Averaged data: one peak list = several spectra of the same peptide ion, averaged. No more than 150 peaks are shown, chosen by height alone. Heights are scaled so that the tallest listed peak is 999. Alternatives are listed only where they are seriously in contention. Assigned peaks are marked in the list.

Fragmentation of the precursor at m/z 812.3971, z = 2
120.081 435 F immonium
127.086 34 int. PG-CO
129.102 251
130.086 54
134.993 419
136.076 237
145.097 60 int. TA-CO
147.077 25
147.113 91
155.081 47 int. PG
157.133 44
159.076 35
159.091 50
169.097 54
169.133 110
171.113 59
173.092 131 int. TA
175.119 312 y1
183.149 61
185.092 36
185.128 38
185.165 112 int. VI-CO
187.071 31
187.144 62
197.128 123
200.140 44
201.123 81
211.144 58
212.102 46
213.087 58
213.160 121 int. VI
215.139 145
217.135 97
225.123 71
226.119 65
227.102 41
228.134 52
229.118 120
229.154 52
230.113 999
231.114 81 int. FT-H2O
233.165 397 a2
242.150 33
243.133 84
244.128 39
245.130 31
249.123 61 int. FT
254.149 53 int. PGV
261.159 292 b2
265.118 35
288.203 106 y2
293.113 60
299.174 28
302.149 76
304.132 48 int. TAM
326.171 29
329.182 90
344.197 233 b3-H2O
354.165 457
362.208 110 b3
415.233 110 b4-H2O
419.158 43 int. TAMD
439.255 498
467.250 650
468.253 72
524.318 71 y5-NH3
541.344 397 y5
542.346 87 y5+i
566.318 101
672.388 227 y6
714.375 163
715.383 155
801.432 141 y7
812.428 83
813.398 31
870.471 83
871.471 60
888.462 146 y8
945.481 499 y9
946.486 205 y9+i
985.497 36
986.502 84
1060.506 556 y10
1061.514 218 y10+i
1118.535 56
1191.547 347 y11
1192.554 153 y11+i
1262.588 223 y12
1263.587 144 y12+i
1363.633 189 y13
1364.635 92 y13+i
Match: LFTAMDGSEMPGVIR 0.99
Mods: none | Chemical formula: C70H114N18O22S2 | Explained intensity: 49% | Protein: FKBP-type 16 kDa peptidyl-prolyl cis-trans isomerase (fkpB, P0AEM0) | Position in protein: 100-114 | Species: Escherichia coli | Stretches of unproven order: L1-F2, P11-V13

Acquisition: Organism of origin: Escherichia coli. Precursors were fragmented using HCD.